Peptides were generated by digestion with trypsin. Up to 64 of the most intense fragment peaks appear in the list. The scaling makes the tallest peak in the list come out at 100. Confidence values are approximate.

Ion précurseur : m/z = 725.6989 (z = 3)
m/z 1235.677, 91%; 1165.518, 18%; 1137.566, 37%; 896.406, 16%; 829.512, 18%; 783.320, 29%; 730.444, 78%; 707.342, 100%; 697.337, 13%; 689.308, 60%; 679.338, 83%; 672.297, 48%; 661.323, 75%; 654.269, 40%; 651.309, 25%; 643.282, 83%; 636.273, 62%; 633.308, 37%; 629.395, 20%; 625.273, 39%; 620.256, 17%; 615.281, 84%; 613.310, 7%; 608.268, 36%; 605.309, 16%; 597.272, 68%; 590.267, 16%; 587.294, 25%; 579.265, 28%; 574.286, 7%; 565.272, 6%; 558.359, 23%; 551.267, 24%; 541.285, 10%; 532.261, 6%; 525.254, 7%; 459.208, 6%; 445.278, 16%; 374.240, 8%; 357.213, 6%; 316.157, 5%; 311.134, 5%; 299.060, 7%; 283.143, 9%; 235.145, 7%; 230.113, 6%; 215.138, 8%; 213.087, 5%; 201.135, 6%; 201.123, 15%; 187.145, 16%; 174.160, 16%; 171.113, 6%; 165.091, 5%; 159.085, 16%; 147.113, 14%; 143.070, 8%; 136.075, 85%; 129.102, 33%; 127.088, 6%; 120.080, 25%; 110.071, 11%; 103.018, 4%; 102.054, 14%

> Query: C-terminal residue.
Lysine, symbol K.

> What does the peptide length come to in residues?
A total of 19 residues.

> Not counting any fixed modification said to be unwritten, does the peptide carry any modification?
Nope.

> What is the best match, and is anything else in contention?
PTYEEYLGTEYVTAIANLK
Match confidence: 0.99
Next best: none in contention

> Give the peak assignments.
{"y1": 147.113, "y3": 374.240, "y4": 445.278, "y5": 558.359, "y6": 629.395, "y7": 730.444, "y8": 829.512, "y16 3+": 605.309, "b5": 620.256, "b6": 783.320, "b7": 896.406, "y1-H2O": 129.102, "y3-NH3": 357.213, "b10-H2O": 1165.518, "a2": 171.113, "imm E": 102.054, "imm Y": 136.075}